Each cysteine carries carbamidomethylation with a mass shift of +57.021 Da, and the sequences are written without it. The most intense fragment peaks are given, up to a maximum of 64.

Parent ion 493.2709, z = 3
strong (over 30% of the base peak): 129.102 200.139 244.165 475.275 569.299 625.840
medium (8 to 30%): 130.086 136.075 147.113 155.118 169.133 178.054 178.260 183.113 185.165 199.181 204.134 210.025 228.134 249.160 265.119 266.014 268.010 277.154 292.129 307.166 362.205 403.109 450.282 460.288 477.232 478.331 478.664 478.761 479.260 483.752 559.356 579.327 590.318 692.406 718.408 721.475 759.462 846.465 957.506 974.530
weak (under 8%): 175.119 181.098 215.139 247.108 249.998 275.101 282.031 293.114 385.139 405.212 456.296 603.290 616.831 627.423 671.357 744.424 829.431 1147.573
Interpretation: NIIYQQKIDGTGK (prob. 99%)
PTMs: none | Molecular formula: C65H108N18O21 | Calculated mass: 1476.7936 Da | Error: -1.9 ppm | Bonds covered: 10 of 12 | Source protein: Low-density lipoprotein receptor-related protein 2 (Lrp2, A2ARV4) | Protein positions: 762-774 | Protein's organism: Mus musculus | Precursor neutral mass: 1476.791 Da | Order not shown by the fragments: N1-I2, G10-T11
Fragment assignments: {"147.113": "y1 +K", "204.134": "y2 +G", "362.205": "y4 +GT", "477.232": "y5 +D", "590.318": "y6 +I", "718.408": "y7 +K", "846.465": "y8 +Q", "974.530": "y9 +Q", "569.299": "y10^2+ +Y", "625.840": "y11^2+ +I", "228.134": "b2 +NI", "129.102": "y1-18", "130.086": "y1-17", "829.431": "y8-17", "957.506": "y9-17", "478.761": "y9-18^2+", "479.260": "y9-17^2+", "616.831": "y11-18^2+", "200.139": "a2", "249.160": "int IY-28", "277.154": "int IY", "292.129": "int YQ", "405.212": "int IYQ", "136.075": "imm Y"}

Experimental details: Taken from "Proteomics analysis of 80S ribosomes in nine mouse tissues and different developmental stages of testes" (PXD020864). The sample was obtained from Mus musculus. The study profiles the protein composition of 80S monosomes purified from nine adult mouse tissues to look for tissue-specific ribosome heterogeneity. It also profiles testes at 1, 2, 3 and 4 weeks after birth to follow ribosome composition during testis development. Recorded for this sample: material: kidney; time: adult; extract: 80S ribosome (monosome) proteins. Peptides were generated by digestion with trypsin. Measured on Orbitrap Fusion Lumos (HCD).